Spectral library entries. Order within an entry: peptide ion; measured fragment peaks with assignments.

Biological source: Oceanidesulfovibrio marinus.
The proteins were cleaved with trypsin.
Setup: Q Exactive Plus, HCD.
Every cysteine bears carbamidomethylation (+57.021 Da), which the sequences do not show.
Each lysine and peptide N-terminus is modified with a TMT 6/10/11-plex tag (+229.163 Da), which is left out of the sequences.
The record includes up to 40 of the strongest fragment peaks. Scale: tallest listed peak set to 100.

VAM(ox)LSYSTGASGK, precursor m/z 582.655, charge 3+
110.071 48
120.081 8
136.075 100 Y immonium
159.076 8 internal TG
175.119 24
230.170 53 intact tag
248.180 13
274.159 13
301.207 9
365.211 32
369.139 8
374.217 19
376.275 37 y1
433.296 50 y2
446.743 10
448.275 25
473.328 37
520.328 50 y3
522.289 8
524.275 21
532.365 9
547.311 19 b3
561.289 23
561.361 13
566.042 20
566.293 10
576.321 8
591.365 18 y4
601.386 17
630.317 32
648.388 37 y5
660.395 14 b4
702.398 11
729.415 20 b5-H2O
747.426 20 b5
749.434 10 y6
792.440 13
805.465 13
910.488 10 b6
1005.640 14
Match confidence: 99%

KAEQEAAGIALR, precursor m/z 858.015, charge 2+
110.071 55
156.077 23
175.119 100 y1
214.497 24
214.510 19
214.622 22
214.634 20
230.170 71 intact tag
376.274 15
500.354 22
568.319 26
568.819 33
587.427 38 b1
614.241 16
619.823 14
622.355 41 b8²⁺
660.390 12
671.418 40 y7
678.897 27 b9²⁺
684.422 76
714.417 37 b10²⁺
743.281 13
770.953 14 b11²⁺
779.452 18
779.954 19
787.508 23 b3
841.534 22
849.009 20 p-H2O²⁺
849.506 70 p-NH3²⁺
928.522 24 y9
971.535 17
972.531 19
1044.610 21 b5
1128.605 30 y11
1427.823 13 b10
1540.895 13 b11
1541.922 15
1556.894 35
1557.897 46
1558.898 49
Match confidence: 99%

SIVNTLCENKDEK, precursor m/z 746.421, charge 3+
173.149 14
175.119 18
186.599 12
186.610 12
220.811 14
220.825 15
230.170 100 intact tag
317.202 25 b1
343.253 13
376.275 36 y1
430.286 22 b2
444.292 74
505.318 53 y2
529.354 23 b3
546.327 33 y5²⁺
591.362 11
620.345 14 y3
621.346 28
630.357 23
643.397 11 b4
690.396 26
690.862 15 y7²⁺
731.748 15
740.418 34 p-H2O³⁺
740.747 95 p-NH3³⁺
809.455 10 b10²⁺
854.948 14 y10²⁺
855.453 17 y10²⁺ M+1
864.430 24
866.968 44 b11²⁺
873.442 13
904.487 26 y11²⁺
940.998 11
961.025 11 y12²⁺
1004.544 26
1031.555 15
1033.056 15
1040.062 69
1040.563 97
1050.495 38
Match confidence: 99%

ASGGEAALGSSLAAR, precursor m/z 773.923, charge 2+
158.092 6 y1-NH3
175.119 39 y1
193.474 7
193.485 7
193.599 5
193.611 4
229.129 5 y2-NH3
230.170 40 intact tag
273.212 13 a1
300.166 6 y3-NH3
301.207 29 b1
345.196 7
376.275 5
387.203 6
388.238 13 b2
416.260 11
443.745 8
472.255 9
550.282 4
631.323 15 b5
661.362 7 y7
674.360 5
702.355 34 b6
740.883 9
741.384 100
745.393 9
758.918 6
764.367 4
764.922 20 p-H2O²⁺
845.485 6 y9
886.479 9 b8
916.519 7 y10
1159.600 7 y13
1246.639 16 y14
1301.687 4 b13
1317.678 6
1372.717 5 b14
1388.712 10
1389.717 15
1392.721 15
Match confidence: 99%